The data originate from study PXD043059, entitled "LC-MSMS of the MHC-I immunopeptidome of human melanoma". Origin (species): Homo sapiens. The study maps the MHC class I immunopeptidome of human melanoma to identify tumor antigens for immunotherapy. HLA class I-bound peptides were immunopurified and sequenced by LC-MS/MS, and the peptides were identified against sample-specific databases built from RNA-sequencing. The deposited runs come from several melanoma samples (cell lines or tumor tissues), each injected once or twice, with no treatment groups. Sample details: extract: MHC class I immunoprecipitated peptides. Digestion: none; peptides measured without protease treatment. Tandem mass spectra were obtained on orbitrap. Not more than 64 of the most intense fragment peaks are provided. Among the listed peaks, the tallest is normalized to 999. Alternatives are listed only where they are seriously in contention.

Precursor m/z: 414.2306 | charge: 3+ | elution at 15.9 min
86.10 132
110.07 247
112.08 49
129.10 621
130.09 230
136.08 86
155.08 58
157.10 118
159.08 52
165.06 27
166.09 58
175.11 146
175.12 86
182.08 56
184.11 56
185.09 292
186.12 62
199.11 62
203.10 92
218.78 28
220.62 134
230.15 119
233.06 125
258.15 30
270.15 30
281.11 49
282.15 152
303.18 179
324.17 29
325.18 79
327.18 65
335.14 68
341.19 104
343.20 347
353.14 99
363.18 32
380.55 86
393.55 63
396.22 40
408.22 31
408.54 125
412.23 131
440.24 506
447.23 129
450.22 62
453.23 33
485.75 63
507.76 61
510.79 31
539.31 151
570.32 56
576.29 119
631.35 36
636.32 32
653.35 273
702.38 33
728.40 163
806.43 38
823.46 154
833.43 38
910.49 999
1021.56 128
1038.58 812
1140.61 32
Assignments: 175.12 -> y(1)+, 303.18 -> y(2)+, 440.24 -> y(3)+, 220.62 -> y(3)++, 539.31 -> y(4)+, 270.15 -> y(4)++, 653.35 -> y(5)+, 327.18 -> y(5)++, 823.46 -> y(7)+, 412.23 -> y(7)++, 910.49 -> y(8)+, 1038.58 -> y(9)+, 570.32 -> y(10)++, 380.55 -> y(10)+++, 203.10 -> b(2)+, 702.38 -> b(7)+, 636.32 -> y(5)-NH3+, 806.43 -> y(7)-NH3+, 447.23 -> y(8)-NH3++, 1021.56 -> y(9)-NH3+, 510.79 -> y(9)-H2O++, 185.09 -> b(2)-H2O+, 157.10 -> b(3)-H2O++, 175.11 -> a(2)+, 408.22 -> prec-H2O+++, 230.15 -> internal TK, 258.15 -> internal SGL, 86.10 -> immonium L/I, 110.07 -> immonium H
Candidates:
1) TTKSGLNVHQR: firm, 99%
Elemental formula: C51H89N19O17
Precursor mass error: +1.3 ppm
Bond coverage: 9 of 10
Source protein: Zinc finger protein 615 (ZNF615, Q8N8J6)
Location: 690-700
Neutral mass: 1239.670 Da